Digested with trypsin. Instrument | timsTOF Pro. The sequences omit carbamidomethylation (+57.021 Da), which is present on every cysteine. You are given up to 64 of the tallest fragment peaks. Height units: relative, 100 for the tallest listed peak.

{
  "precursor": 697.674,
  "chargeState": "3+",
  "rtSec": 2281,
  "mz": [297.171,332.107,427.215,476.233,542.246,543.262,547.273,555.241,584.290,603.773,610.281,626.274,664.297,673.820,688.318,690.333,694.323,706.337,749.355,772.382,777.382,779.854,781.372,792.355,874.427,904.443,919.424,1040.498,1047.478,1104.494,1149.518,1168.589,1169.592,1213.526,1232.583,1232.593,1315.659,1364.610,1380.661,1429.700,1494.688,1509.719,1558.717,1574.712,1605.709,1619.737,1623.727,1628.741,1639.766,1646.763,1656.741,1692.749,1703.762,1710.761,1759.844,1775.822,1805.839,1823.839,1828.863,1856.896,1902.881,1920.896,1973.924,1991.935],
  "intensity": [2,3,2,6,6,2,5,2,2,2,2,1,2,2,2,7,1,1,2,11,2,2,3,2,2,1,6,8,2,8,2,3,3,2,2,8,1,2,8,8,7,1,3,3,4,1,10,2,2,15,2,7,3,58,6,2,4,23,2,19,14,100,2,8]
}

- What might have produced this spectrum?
  VAPLSEDFKGQM(+15.99)GPAAEEAK
ID confidence: high

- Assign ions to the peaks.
  - internal-SED, 332.107
- internal-PLSE, 427.215
- y4, 476.233
- internal-PLSED, 542.246
- y5, 547.273
- y13^2, 690.333
- y8, 772.382
- y9, 919.424
- y11-CH4SO, 1040.498
- y10, 1047.478
- y11, 1104.494
- y12-CH4SO, 1168.589
- y12-CH4SO isotope, 1169.592
- y12, 1232.593
- y13-CH4SO, 1315.659
- y14, 1494.688
- y15-H2O, 1605.709
- y15, 1623.727
- y16-CH4SO, 1646.763
- y16-H2O, 1692.749
- y16, 1710.761
- y17-CH4SO, 1759.844
- y17-H2O, 1805.839
- y17, 1823.839
- y18-CH4SO, 1856.896
- y18-H2O, 1902.881
- y18, 1920.896
- y19-H2O, 1973.924
- y19, 1991.935